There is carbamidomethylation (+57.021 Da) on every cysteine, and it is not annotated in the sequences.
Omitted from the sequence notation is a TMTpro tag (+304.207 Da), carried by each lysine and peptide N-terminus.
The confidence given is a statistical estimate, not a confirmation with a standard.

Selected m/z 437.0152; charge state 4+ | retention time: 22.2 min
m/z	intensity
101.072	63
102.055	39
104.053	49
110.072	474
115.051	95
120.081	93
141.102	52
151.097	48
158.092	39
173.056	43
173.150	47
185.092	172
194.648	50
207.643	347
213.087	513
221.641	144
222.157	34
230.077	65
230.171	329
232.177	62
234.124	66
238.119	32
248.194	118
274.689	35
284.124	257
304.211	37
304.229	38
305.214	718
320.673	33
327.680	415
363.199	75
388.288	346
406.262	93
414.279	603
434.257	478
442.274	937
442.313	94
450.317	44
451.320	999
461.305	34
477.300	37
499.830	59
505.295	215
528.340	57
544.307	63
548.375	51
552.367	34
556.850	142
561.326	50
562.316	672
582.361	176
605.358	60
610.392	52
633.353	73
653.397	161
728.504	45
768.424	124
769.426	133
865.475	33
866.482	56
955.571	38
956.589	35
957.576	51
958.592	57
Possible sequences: {"EAGAGGDKK": "99%"}
Mods: only the fixed ones | Chemical formula: C57[13C]21H132N14[15N]6O23 | Calculated mass: 1744.0301 Da | Matched intensity: 36% | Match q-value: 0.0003 | Residues the ladder does not order: none
Assignments:
- 451.320: y1+
- 305.214: cleaved tag
- 562.316: b3+
- 434.257: b1+
- 505.295: b2+
- 556.850: y5++
- 442.313: y2++
- 406.262: a1+
- 633.353: b4+
- 230.077: internal GGD
- 544.307: b3-H2O+
- 605.358: a4+
- 499.830: y3++
- 528.340: y4++
- 102.055: imm. E
- 477.300: a2+

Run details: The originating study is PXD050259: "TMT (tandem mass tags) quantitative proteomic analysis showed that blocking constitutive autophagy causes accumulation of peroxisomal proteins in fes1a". Derived from Arabidopsis thaliana. Sample conditions: material: seedlings; medium: MS solid medium. Enzyme used for proteolysis: trypsin. Spectra were recorded on Q Exactive HF using HCD fragmentation.